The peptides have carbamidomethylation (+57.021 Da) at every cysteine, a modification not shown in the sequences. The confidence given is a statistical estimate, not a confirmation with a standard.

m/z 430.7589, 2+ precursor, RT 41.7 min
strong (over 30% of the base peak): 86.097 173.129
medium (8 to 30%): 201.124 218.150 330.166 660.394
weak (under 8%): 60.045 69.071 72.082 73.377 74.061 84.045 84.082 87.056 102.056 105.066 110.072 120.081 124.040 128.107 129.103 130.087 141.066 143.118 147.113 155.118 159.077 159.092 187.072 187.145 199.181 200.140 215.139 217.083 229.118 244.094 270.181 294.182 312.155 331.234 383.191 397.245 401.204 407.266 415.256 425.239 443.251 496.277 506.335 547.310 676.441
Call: SILDTIAK [0.98]
Calculated mass: 859.5015 Da; Explained intensity: 79%; Residues whose order the peaks leave open: S1-I2, D4-T5
Ions assigned: a1+ = 60.05; immonium T = 74.06; immonium K-NH3 = 84.08; immonium L/I = 86.10; y1-H2O+ = 129.10; y1-NH3+ = 130.09; y1+ = 147.11; a2+ = 173.13; int. TI-CO = 187.15; y2-H2O+ = 200.14; b2+ = 201.12; int. TI = 215.14; int. DT = 217.08; y2+ = 218.15; int. LD = 229.12; int. LDT-H2O = 312.16; int. LDT = 330.17; y3+ = 331.23; int. DTIA = 401.20; y4-NH3+ = 415.26; int. ILDT = 443.25; y5+ = 547.31; y6+ = 660.39
Likely also present: GEGIVLFK, 2+, precursor 431.76. Ions: b2+ = 187.07; b3+ = 244.09; y2+ = 294.18; y3+ = 407.27; y4+ = 506.34; y6+ = 676.44

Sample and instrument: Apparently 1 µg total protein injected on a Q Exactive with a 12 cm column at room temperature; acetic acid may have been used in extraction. The protease used was trypsin. Fragmentation was done with HCD.